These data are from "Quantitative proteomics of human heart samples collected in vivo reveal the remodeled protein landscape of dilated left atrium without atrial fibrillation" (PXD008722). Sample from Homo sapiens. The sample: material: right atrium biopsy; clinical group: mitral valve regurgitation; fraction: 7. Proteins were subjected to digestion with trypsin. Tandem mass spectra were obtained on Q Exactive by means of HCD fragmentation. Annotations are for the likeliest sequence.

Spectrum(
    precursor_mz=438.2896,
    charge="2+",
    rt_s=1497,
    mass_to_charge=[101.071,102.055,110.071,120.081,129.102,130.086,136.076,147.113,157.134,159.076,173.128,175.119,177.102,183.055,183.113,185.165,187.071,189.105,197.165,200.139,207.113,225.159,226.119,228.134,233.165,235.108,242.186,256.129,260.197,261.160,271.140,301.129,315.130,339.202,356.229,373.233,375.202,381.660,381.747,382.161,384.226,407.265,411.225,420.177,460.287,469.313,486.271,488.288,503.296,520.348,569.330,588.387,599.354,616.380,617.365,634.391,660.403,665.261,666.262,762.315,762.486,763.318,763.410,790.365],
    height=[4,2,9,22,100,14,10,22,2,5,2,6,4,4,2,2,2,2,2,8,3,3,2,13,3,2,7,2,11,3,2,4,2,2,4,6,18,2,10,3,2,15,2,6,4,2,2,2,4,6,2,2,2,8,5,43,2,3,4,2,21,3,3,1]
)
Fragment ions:
  147.11 y1 +K
  260.20 y2 +L
  407.27 y3 +F
  520.35 y4 +I
  634.39 y5 +N
  762.49 y6 +K
  381.75 y6 2+
  242.19 b2 +LK
  356.23 b3 +N
  469.31 b4 +I
  616.38 b5 +F
  129.10 y1-H2O
  130.09 y1-NH3
  617.37 y5-NH3
  373.23 y6-NH3 2+
  225.16 b2-NH3
  339.20 b3-NH3
  599.35 b5-NH3
  588.39 a5
  200.14 internal NI-CO
  228.13 internal NI
  233.17 internal IF-CO
  261.16 internal IF
  375.20 internal NIF
  488.29 internal NIFL
  503.30 internal KNIF
  120.08 imm F
Possible peptides: {"LKNIFLK": "99%"}
Molecular formula: C43H74N10O9 | Calculated mass: 874.5640 Da | Backbone bonds with an ion: 6 of 6 | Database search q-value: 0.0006 | Protein: Electron transfer flavoprotein regulatory factor 1 (ETFRF1, Q6IPR1) | Position in protein: 36-42 | Protein's organism: Homo sapiens | Observed mass: 874.565 Da | Order taken from the database: none